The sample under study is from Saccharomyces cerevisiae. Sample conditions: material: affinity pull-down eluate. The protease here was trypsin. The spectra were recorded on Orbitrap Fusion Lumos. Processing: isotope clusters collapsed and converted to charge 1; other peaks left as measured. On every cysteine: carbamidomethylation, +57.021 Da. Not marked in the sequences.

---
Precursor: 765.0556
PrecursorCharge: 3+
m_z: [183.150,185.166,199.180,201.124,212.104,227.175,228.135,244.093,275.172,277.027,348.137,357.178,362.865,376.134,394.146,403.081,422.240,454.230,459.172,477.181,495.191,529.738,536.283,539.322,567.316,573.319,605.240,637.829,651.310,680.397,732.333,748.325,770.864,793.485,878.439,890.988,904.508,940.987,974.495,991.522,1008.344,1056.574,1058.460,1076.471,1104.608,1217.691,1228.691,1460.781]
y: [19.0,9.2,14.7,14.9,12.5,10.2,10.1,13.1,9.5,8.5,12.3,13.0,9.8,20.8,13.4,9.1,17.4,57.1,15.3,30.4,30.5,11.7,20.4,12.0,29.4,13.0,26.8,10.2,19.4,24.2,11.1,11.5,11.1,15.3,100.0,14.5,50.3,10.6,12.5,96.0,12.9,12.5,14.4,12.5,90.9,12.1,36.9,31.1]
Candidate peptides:
#1 [Formyl]-MSFTQPINEILILNDNFQK - 80%
#2 MS[Formyl]FTQPINEILILNDNFQK - 5%
The doubt is over which residue is modified.
From protein: Nucleoporin NUP82 (NUP82, P40368) | Protein positions: 479-497 | Observed mass: 2292.145 Da
Peak assignments (first sequence): 199.180 internal IL-CO | 227.175 internal IL | 228.135 internal IN | 244.093 internal NE | 275.172 y2 | 357.178 internal INE | 376.134 b3-H2O | 394.146 b3 | 422.240 y3 | 454.230 internal PINE | 477.181 b4-H2O | 495.191 b4 | 536.283 y4 | 567.316 internal PINEI | 605.240 b5-H2O | 651.310 y5 | 680.397 internal PINEIL | 748.325 y6-NH3 | 878.439 y7 | 890.988 y15-H2O(2+) | 974.495 y8-NH3 | 991.522 y8 | 1058.460 b9-H2O | 1076.471 b9 | 1104.608 y9 | 1217.691 y10 | 1460.781 y12